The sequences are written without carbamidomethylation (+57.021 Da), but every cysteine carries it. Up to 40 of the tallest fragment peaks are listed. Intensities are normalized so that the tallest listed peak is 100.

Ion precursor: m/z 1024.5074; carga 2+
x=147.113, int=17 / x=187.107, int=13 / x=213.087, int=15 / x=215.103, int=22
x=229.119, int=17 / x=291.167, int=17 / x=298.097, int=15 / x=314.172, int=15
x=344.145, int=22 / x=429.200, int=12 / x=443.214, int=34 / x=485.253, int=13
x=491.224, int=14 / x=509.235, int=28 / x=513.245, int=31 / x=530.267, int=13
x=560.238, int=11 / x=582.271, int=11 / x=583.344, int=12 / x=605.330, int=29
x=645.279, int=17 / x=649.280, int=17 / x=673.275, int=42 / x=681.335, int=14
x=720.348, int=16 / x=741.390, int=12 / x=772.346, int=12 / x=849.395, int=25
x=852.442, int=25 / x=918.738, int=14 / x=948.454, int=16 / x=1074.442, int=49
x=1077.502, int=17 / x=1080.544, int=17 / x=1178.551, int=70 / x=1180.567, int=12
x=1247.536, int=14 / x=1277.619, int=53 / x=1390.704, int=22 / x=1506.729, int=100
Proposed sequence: VDIDVPDVDVEGPDWHLK
Reliability: probable, 90%
Alternative assignments: none
Modifications: none | Calculated monoisotopic mass: 2046.9898 Da | Precursor error: +5.1 ppm | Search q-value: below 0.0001 | Residues the ladder does not order: V1-D2, I3-D4, P6-D9, V10-E11, G12-D14, W15-L17
Interpreted peaks: {"1506.729": "y13", "1178.551": "b11-H2O", "1277.619": "y11-NH3", "443.214": "b4", "852.442": "y7", "215.103": "b2", "344.145": "DID internal", "229.119": "DI internal", "1080.544": "y9", "147.113": "y1", "213.087": "PD internal", "314.172": "VDV internal", "681.335": "y5-NH3", "187.107": "a2", "429.200": "DVDV internal", "583.344": "y4"}

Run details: Biological source: Ovis aries. Sample details: material: primary lymphatic muscle cells (cultured); medium: DMEM high glucose with 10% fetal bovine serum; pooling: cells pooled from three sheep by leg of origin. Proteolysis was carried out with trypsin. Which instrument? Q Exactive.